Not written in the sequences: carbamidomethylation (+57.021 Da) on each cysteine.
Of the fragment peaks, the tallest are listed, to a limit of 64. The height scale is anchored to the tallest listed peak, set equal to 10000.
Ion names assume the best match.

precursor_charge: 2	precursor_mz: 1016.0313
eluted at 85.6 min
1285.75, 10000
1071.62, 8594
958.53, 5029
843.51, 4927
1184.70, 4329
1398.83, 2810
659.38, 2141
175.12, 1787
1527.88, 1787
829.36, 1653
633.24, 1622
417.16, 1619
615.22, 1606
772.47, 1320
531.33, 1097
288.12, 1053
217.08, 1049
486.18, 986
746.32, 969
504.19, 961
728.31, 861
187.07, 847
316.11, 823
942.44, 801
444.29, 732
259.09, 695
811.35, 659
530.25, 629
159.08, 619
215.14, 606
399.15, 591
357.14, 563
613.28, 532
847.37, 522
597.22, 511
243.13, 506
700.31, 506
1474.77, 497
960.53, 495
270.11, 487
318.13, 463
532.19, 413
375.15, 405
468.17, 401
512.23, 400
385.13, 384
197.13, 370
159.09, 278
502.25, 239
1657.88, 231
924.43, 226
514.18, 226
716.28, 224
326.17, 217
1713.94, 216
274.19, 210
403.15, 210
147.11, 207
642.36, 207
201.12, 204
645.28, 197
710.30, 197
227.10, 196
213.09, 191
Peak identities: 175.12 -> y1 +R, 274.19 -> y2 +V, 444.29 -> y4 +GL, 531.33 -> y5 +S, 659.38 -> y6 +Q, 772.47 -> y7 +I, 843.51 -> y8 +A, 958.53 -> y9 +D, 1071.62 -> y10 +L, 1184.70 -> y11 +I, 1285.75 -> y12 +T, 1398.83 -> y13 +I, 1527.88 -> y14 +E, 1713.94 -> y16 +GE, 217.08 -> b2 +TD, 318.13 -> b3 +T, 375.15 -> b4 +G, 504.19 -> b5 +E, 633.24 -> b6 +E, 746.32 -> b7 +I, 847.37 -> b8 +T, 642.36 -> y6-NH3, 357.14 -> b4-H2O, 486.18 -> b5-H2O, 615.22 -> b6-H2O, 728.31 -> b7-H2O, 829.36 -> b8-H2O, 942.44 -> b9-H2O, 159.08 -> int TG, 187.07 -> int GE, 197.13 -> int IT-H2O, 215.14 -> int IT, 243.13 -> int EI, 259.09 -> int EE, 270.11 -> int TGE-H2O, 288.12 -> int TGE, 316.11 -> int GEE, 417.16 -> int TGEE
Candidates:
1. TDTGEEITILDAIQSGLVR - 99%
Monoisotopic mass: 2030.0532 Da; Precursor error: -2.5 ppm; Share of listed intensity explained: 88%; Protein: SH3 domain-containing protein (DPMN_134308, A0A9D4JES6); Position in protein: 724-742; Observed mass: 2030.048 Da; Order taken from the database: T1-D2, G16-L17

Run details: Sample species: Dreissena polymorpha. Proteins were proteolysed with trypsin. Instrument used: Q Exactive.